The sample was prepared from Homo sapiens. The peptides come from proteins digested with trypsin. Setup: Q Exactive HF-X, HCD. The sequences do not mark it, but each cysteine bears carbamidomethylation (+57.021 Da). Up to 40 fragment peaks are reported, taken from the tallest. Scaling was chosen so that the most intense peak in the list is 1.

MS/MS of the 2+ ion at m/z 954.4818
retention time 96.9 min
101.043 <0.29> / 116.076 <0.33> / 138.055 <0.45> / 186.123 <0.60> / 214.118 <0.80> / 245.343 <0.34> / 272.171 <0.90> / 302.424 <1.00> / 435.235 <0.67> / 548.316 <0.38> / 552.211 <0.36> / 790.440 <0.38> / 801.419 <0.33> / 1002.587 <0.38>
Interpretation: NVASGEM[Oxidation]NSVLEILYPR (prob. 90%)
Monoisotopic mass: 1906.9459 Da
Mass error: +1.7 ppm
Share of listed intensity explained: 57%
Protein: Cartilage acidic protein 1 (CRTAC1, Q9NQ79)
Protein's organism: Homo sapiens
Measured neutral mass: 1906.949 Da
Residues the ladder does not order: N1-V2, A3-S9, V10-L11, E12-I13, P16-R17
Explained peaks:
101.043 <0.29> (none) / 116.076 <0.33> (none) / 138.055 <0.45> (none) / 186.123 <0.60> (a(2)) / 214.118 <0.80> (b(2)) / 245.343 <0.34> (none) / 272.171 <0.90> (y(2)) / 302.424 <1.00> (none) / 435.235 <0.67> (y(3)) / 548.316 <0.38> (y(4)) / 552.211 <0.36> (none) / 790.440 <0.38> (y(6)) / 801.419 <0.33> (none) / 1002.587 <0.38> (y(8))